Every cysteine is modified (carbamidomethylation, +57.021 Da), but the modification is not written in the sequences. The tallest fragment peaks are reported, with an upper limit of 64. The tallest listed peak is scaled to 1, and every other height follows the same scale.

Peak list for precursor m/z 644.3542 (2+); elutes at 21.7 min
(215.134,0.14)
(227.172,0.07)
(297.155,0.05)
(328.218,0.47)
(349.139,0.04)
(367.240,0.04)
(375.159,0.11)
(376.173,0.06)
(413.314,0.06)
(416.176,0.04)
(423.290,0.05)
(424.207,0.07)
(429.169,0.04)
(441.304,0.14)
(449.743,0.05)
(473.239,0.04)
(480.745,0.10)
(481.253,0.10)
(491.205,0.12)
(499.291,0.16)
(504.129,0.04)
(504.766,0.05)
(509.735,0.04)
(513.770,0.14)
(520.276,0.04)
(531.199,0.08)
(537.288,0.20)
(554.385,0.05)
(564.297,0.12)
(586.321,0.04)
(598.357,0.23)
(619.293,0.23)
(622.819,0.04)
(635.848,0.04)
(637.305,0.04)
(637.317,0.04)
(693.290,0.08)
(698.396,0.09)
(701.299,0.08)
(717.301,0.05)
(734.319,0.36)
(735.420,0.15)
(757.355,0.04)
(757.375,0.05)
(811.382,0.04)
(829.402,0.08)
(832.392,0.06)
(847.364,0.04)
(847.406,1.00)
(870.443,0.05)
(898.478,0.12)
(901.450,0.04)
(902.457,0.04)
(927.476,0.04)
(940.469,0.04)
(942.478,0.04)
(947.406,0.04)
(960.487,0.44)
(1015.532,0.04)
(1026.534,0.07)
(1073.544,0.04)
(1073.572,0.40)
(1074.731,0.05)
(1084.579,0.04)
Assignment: TIIILDKDGDGK
P(correct): 0.40
Close rivals: TILILDKDGDGK, 0.40; TIILLDKDGDGK, 0.20
Leucine and isoleucine cannot be told apart here.
Ion assignments (first sequence): y4 (376.173), y5 (491.205), y6 (619.293), y7 (734.319), y8 (847.406), y8++ (424.207), y9 (960.487), y9++ (480.745), y10 (1073.572), y10++ (537.288), b2 (215.134), b3 (328.218), b4 (441.304), b5 (554.385), b10 (1084.579), y7-NH3 (717.301), y8-H2O (829.402), y9-H2O (942.478), b4-H2O (423.290), precursor-NH3++ (635.848), internal II (227.172), internal DKDG (416.176)

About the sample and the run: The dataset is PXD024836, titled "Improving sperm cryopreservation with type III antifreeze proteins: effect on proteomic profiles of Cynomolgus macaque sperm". Recorded for this sample: organism: Macaca fascicularis; material: sperm. Cleavage enzyme: trypsin. Analysis was carried out on timsTOF Pro.